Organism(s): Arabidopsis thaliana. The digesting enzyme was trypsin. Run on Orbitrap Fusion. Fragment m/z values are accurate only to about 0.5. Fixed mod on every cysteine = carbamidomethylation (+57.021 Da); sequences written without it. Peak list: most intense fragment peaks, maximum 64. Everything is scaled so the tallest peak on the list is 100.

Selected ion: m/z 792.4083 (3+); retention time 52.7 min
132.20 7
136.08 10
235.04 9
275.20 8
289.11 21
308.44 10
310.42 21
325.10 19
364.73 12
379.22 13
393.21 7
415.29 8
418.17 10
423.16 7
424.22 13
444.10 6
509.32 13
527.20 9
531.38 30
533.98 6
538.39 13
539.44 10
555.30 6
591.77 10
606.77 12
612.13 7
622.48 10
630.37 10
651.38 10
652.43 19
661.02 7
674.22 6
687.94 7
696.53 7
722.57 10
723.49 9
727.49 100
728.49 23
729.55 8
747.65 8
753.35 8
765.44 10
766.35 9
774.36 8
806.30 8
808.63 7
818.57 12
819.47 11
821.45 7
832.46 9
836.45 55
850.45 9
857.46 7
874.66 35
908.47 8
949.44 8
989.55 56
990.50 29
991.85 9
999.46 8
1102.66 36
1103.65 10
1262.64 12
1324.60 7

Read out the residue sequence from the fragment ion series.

Neutral mass 2374.203 Da (precursor m/z 792.4083, 3+).

y series, reading in from the C-terminus, initial value water plus a proton (19.018):
y2 289.11: +270.09 = a gap that could be N + R
y3 418.17: +129.06 = E
y4 531.38: +113.21 = L/I
y5 630.37: +98.99 = V
y6 727.49: +97.12 = P
y7 874.66: +147.17 = F
y8 989.55: +114.89 = D
y9 1102.66: +113.11 = L/I
y10 1262.64: +159.98 = C(+57.02)
Delta (MH+ - last y): 1112.57 = an unread stretch

b ladder, starting at 1.007 for a proton, read from the N-terminus:
b? 325.10: +324.09 = an unread stretch
b? 424.22: +99.12 = V
b? 652.43: +228.21 = a gap that could be D + L/I, or E + V, or M + P, or N + N
b? 765.44: +113.01 = L/I
b? 836.45: +71.01 = A
b? 999.46: +163.01 = Y

The complement of y 1262.64 lies 114.12 from b 999.46: N

Combined: [324.09 Da]V[228.21 Da]LAYNCLDFPVLE[270.09 Da]. These steps give only the mass of each gap. L = Leu or Ile.

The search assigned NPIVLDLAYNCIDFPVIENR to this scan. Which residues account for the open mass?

324.09 Da is NPI, whose residues add up to 324.180.
228.21 Da is LD, whose residues add up to 228.111.
270.09 Da is NR, whose residues add up to 270.144.
Peptide mass: 2374.199 Da (calculated).

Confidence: high, 99%
Peaks accounted for: 136.08 = immonium Y, 289.11 = y2+, 325.10 = b3+, 418.17 = y3+, 424.22 = b4+, 531.38 = y4+, 630.37 = y5+, 652.43 = b6+, 727.49 = y6+, 728.49 = y6+ 13C, 765.44 = b7+, 808.63 = a8+, 818.57 = b8-H2O+, 836.45 = b8+, 857.46 = y7-NH3+, 874.66 = y7+, 989.55 = y8+, 990.50 = y8+ 13C, 999.46 = b9+, 1102.66 = y9+, 1103.65 = y9+ 13C, 1262.64 = y10+